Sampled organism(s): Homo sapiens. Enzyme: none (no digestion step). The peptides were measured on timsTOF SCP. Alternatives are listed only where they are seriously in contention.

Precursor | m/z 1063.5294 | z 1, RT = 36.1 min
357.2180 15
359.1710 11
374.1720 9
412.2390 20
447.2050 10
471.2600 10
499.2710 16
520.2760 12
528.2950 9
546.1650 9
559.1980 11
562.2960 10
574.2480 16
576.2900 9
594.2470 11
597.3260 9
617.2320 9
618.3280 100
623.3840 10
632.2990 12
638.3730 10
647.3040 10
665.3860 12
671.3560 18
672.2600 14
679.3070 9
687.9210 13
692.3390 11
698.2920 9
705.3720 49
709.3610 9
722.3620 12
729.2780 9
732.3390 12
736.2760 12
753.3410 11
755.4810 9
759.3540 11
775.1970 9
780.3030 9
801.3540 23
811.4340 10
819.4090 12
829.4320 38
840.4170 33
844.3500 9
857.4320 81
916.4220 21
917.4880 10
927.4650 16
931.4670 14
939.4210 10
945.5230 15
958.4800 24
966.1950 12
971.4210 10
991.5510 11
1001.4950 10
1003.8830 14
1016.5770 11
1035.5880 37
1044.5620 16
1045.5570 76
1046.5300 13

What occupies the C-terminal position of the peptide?
Serine, symbol S.

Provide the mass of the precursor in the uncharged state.
M = (m/z − 1.00728) × 1 = 1062.522 Da.

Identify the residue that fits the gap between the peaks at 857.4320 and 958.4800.
The gap comes to 101.0480. The residue that fits is threonine (T), residue mass 101.0477.

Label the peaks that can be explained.
618.3280 is y5 | 705.3720 is y6 +S | 819.4090 is y7 +N | 359.1710 is b3 +FPN | 671.3560 is b6 +SPK | 857.4320 is b7 +W | 958.4800 is b8 +T | 840.4170 is b7-17 | 829.4320 is a7 | 412.2390 is internal-PKW | 499.2710 is internal-SPKW

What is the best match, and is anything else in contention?
FPNSPKWTS
Confidence in the match: 0.99

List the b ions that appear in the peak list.
b3, b6, b7 and b8.